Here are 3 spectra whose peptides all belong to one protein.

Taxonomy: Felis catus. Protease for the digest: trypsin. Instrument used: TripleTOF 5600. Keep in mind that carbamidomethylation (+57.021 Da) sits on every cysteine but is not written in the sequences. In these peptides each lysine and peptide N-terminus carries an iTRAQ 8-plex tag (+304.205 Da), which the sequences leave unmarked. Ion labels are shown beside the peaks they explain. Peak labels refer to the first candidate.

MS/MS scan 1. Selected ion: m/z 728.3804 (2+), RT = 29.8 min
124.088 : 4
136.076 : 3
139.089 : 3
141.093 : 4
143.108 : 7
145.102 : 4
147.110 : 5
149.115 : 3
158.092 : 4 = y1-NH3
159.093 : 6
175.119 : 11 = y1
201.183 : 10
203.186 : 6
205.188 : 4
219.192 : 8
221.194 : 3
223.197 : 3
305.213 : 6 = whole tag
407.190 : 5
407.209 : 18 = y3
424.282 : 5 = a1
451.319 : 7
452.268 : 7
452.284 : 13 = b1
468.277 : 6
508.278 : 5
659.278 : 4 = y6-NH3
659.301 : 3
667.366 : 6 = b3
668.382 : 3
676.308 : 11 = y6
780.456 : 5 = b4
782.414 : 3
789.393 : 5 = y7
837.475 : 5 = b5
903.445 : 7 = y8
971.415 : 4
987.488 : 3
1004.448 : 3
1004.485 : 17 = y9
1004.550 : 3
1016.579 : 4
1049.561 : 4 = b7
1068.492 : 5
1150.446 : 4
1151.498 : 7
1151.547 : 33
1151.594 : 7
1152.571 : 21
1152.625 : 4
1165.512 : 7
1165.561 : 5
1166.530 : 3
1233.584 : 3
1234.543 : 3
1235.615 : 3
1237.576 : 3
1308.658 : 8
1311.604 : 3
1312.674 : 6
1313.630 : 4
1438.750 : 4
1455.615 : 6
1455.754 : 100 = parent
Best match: FTNIGPDTMR - 99%

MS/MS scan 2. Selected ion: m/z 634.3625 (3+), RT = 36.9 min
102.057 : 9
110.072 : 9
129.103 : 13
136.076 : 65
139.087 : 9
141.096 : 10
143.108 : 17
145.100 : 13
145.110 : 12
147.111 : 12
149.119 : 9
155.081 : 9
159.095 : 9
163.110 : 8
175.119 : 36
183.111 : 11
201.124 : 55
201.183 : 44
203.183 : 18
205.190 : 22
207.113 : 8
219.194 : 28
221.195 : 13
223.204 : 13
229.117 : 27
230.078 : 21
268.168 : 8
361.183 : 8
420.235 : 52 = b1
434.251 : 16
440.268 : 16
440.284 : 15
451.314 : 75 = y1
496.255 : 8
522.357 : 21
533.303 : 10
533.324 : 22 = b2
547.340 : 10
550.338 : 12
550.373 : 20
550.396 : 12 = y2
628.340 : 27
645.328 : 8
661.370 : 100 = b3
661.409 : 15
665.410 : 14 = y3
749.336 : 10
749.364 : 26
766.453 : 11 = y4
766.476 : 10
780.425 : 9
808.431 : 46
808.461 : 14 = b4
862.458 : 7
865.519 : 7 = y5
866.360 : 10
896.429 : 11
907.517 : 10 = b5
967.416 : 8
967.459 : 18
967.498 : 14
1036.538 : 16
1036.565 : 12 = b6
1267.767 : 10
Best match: DLQFVEVTDVK - 99%

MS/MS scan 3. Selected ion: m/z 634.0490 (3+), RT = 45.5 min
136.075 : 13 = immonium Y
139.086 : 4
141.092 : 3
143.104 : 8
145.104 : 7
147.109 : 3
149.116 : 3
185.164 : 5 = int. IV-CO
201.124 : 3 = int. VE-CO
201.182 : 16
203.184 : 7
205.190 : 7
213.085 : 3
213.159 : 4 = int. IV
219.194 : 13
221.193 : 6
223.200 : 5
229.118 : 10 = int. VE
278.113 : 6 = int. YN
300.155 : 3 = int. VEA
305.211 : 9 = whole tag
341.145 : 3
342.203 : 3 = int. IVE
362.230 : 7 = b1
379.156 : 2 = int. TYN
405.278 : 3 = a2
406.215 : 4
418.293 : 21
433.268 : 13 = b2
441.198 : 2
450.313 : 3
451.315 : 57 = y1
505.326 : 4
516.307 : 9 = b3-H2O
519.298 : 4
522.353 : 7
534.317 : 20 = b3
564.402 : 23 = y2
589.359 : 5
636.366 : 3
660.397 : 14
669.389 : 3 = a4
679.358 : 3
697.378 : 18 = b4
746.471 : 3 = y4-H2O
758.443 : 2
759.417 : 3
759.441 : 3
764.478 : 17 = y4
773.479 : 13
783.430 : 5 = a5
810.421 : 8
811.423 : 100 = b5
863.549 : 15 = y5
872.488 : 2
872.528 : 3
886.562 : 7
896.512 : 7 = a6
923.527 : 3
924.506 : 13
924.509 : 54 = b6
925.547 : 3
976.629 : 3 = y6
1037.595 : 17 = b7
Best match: GATYNIIVEALK - 99%

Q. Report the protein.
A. Fibronectin (FN1, A0ABI7ZUC0).